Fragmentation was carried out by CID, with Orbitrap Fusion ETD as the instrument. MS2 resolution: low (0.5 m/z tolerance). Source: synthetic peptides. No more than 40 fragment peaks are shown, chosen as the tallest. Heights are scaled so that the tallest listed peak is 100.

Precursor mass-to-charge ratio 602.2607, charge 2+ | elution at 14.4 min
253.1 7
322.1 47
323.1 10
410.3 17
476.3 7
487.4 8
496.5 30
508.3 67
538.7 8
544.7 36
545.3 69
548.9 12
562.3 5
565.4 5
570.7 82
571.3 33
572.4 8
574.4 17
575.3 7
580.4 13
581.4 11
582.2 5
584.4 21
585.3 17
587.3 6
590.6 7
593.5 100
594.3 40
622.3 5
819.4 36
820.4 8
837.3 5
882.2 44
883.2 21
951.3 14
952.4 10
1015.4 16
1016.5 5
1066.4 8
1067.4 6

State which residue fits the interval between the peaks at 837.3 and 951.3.
Gap 114.0: asparagine (N), residue mass 114.0.

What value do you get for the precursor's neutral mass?
In daltons, 1202.507, from (m/z − 1.00728) × 2.

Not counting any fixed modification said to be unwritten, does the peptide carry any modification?
Negative.

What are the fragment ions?
322.1 y(2) +FR
837.3 y(7)
951.3 y(8) +N
476.3 y(8) 2+
1066.4 y(9) +D
253.1 b(2) +HD
882.2 b(8)
410.3 y(7)-H2O 2+
593.5 prec-H2O 2+
883.2 b(8) isotope
952.4 y(8) isotope
1067.4 y(9) isotope

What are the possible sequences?
HDNSQGQDFR, probability 0.99

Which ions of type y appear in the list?
y2, y7, y8 and y9.

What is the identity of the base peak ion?
m/z 593.5 is due to prec-H2O 2+, that is, the whole peptide after loss of water.